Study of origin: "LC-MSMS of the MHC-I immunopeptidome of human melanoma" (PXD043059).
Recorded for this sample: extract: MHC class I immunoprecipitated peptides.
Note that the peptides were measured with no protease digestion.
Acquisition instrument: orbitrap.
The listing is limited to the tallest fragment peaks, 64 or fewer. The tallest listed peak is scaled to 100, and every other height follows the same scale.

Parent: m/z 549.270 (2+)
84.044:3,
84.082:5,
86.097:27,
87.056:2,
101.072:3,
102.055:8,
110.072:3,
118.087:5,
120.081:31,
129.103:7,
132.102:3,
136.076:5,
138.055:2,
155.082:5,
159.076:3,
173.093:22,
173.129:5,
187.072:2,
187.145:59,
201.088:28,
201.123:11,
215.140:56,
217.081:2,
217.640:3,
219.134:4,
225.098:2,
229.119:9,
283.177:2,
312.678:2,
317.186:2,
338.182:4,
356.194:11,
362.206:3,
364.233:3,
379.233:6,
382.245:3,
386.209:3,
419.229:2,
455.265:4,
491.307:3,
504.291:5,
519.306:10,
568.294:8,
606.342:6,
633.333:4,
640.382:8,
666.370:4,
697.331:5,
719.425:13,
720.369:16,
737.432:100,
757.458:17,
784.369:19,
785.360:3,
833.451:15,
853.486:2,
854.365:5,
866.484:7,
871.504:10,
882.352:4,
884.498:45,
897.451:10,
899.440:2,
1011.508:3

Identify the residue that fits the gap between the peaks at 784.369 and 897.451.
The distance between the peaks is 113.082, which fits the residue mass of leucine or isoleucine (L/I), 113.084.

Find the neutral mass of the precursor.
The neutral mass is 1096.525 Da, from (m/z − 1.00728) × 2.

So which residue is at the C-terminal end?
That is valine (V).

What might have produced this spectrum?
AELSEFRM[Oxidation]V, probability 0.99

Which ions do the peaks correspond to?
{"84.044": "imm. E-H2O", "86.097": "imm. L/I", "102.055": "imm. E", "118.087": "y1", "120.081": "imm. F", "173.093": "a2", "201.088": "b2", "201.123": "y2-CH4SO", "504.291": "y4-CH4SO", "568.294": "y4", "633.333": "y5-CH4SO", "697.331": "y5", "720.369": "y6-CH4SO", "784.369": "y6", "833.451": "y7-CH4SO", "897.451": "y7"}

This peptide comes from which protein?
Nesprin-3 (SYNE3, Q6ZMZ3), residues 342 to 350.

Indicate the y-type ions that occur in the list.
y1, y4, y5, y6 and y7.

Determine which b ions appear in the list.
b2.

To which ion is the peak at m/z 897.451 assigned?
You are looking at y7 at m/z 897.451, which corresponds to the last 7 residues (LSEFRMV), charge 1+.